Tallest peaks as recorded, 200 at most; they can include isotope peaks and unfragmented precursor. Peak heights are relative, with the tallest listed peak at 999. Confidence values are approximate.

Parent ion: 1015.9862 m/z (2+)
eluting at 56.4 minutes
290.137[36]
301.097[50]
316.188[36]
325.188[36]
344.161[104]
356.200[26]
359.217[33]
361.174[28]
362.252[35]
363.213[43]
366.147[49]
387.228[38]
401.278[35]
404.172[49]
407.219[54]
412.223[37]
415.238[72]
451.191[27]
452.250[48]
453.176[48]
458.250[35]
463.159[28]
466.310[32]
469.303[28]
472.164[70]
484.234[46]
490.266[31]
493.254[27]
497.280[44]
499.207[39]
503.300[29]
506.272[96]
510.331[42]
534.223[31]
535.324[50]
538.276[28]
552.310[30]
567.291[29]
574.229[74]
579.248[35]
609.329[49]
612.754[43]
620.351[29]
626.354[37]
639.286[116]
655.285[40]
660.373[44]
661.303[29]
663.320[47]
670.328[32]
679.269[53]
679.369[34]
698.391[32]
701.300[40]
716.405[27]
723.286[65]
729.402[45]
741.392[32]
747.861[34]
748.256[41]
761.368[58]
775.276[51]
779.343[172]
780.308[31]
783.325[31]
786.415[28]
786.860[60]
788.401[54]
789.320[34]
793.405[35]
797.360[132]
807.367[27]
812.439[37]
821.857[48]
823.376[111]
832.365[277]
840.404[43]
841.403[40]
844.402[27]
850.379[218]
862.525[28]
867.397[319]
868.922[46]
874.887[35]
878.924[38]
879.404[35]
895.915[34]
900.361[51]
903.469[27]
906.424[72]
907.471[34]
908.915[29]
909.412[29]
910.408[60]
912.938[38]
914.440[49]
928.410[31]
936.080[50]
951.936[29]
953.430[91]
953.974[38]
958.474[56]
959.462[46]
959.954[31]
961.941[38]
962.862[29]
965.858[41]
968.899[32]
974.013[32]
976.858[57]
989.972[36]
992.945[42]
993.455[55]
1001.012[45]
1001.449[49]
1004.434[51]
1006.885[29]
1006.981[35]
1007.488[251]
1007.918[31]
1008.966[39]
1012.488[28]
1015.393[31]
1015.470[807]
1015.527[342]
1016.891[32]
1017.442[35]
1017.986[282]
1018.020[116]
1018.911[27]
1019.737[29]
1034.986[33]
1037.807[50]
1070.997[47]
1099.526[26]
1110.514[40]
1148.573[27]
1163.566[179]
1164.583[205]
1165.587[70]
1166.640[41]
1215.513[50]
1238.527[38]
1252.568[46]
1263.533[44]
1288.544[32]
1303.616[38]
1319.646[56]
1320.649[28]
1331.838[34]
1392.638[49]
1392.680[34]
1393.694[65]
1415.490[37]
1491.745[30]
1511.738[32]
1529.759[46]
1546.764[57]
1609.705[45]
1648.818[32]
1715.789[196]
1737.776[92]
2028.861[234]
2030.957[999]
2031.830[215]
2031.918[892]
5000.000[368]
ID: LTTYC[+57.0215]GTAPYSSPEVWAK 0.90
Modified residues: carbamidomethylation on C5
Molecular formula: C92H135N21O29S
Theoretical neutral mass: 2029.9455 Da
Mass error: +6.1 ppm
Explained intensity: 22%
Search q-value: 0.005
Order not shown by the fragments: Y4-C5, G6-T7, P9-Y10, P13-E14, V15-K18
Peak identities:
- 2030.957: p
- 1007.488: p-NH3(2+)
- 850.379: b8-H2O
- 1715.789: y15
- 1163.566: y10
- 779.343: b7-H2O
- 797.360: b7
- 639.286: b5
- 1215.513: b11
- 959.462: y17(2+)
- 729.402: y6
- 1609.705: b15-H2O
- 1110.514: b10-H2O
- 316.188: b3
- 1006.981: p-H2O(2+)
- 1392.680: y13
- 503.300: y4
- 909.412: y16(2+)+i
- 908.915: y16(2+)
- 903.469: y8

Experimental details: Species of origin: Adineta vaga. Sample details: material: whole animal soluble protein extract. Digestion was done with trypsin. Run on timsTOF Pro.